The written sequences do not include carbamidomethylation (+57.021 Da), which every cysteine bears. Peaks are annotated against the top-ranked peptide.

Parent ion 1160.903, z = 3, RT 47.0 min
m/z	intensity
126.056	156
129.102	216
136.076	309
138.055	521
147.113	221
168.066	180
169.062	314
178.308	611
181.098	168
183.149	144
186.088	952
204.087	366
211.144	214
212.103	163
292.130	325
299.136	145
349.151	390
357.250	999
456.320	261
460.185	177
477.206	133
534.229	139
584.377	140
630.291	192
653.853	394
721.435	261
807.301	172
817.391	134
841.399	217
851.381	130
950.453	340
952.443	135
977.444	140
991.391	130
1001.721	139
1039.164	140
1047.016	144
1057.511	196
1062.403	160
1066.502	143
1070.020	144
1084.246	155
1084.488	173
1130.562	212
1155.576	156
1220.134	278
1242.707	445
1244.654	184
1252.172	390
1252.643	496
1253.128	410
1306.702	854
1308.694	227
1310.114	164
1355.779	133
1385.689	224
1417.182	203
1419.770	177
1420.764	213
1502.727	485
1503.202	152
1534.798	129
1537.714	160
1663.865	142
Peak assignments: 147.113 (y1 +K), 357.250 (y3 +PI), 456.320 (y4 +V), 584.377 (y5 +Q), 721.435 (y6 +H), 1306.702 (y11), 653.853 (y11++), 1419.770 (y12 +L), 1534.798 (y13 +D), 1047.016 (y18++), 1252.643 (y22++), 1310.114 (y23++ +D), 1502.727 (y27++), 186.088 (b2 +GQ), 349.151 (b3 +Y), 477.206 (b4 +Q), 534.229 (b5 +G), 977.444 (b9), 129.102 (y1-H2O), 1355.779 (y12-CH4SO), 169.062 (b2-NH3), 460.185 (b4-NH3), 630.291 (b6-NH3), 183.149 (int(LP-CO)), 211.144 (int(LP)), 212.103 (int(PN)), 292.130 (int(QY)), 299.136 (int(PNS)), 136.076 (Y immonium), 1420.764 (y12 isotope)
Possible peptides:
- GQYQGLSQDPNSLSN(deam)LDQDLPNNM(ox)IHQVPIK 45%
- GQYQGLSQDPNSLSNLDQ(deam)DLPNNM(ox)IHQVPIK 40%
- GQYQGLSQDPN(deam)SLSNLDQDLPNNM(ox)IHQVPIK 5%
- GQYQGLSQDPNSLSNLDQDLPNNM(ox)IHQVPIK via the M+1 peak 5%

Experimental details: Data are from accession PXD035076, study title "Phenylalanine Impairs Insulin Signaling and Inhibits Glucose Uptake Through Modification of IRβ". Species: Homo sapiens. Sample details: strain: HepG2; material: cells; genotype: ectopic expression of FLAG-tagged insulin receptor; extract: anti-FLAG immunoprecipitation of insulin receptor, on-bead trypsin digest. The protease used was trypsin. Fragment spectra were generated by HCD and measured on Orbitrap Fusion Lumos.